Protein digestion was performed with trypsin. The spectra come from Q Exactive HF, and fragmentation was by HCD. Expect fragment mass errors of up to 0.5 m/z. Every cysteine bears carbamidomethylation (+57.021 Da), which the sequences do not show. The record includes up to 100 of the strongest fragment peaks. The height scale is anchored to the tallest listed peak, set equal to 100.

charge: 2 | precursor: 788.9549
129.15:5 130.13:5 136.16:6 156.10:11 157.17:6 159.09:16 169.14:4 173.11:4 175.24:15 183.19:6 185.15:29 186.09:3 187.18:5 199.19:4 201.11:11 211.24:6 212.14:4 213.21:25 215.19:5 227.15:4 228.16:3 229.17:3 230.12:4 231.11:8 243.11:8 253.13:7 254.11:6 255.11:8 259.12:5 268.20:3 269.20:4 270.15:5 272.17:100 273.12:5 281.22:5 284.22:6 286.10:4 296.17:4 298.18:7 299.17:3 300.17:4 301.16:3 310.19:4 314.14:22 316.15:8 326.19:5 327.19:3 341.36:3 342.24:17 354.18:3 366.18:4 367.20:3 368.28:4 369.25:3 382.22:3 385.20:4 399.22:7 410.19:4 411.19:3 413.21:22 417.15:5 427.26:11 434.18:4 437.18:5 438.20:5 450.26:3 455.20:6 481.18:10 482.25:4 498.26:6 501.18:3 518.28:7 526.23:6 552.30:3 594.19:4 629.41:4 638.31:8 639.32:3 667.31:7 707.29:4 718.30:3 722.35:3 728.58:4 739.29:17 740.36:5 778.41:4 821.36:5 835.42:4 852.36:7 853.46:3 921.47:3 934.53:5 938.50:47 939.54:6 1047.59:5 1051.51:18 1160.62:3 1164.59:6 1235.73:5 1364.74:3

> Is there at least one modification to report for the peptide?
No, none.

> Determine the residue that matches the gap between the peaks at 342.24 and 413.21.
Here the gap is 70.97, a match for alanine (A) with its residue mass of 71.04.

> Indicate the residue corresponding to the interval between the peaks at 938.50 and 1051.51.
Spacing 113.01 -> leucine or isoleucine (L/I), residue mass 113.08.

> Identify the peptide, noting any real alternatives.
1) VLEAILPLVQNDPR 0.99

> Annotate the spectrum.
  175.24 y1
  185.15 a2
  213.21 b2
  255.11 y2-NH3
  272.17 y2
  314.14 a3
  342.24 b3
  385.20 a4
  413.21 b4
  498.26 a5
  501.18 y4
  629.41 y5
  739.29 y13²⁺
  921.47 y8-NH3
  938.50 y8
  939.54 y8 13C
  1051.51 y9
  1164.59 y10
  1235.73 y11
  1364.74 y12

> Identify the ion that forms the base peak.
The m/z 272.17 peak is y2, meaning the last 2 residues (PR), charge 1+.

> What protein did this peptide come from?
Rap guanine nucleotide exchange factor 1 (RAPGEF1, Q13905), residues 131 to 144.

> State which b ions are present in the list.
b2, b3 and b4.

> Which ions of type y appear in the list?
y1, y2, y4, y5, y8, y9, y10, y11, y12 and y13.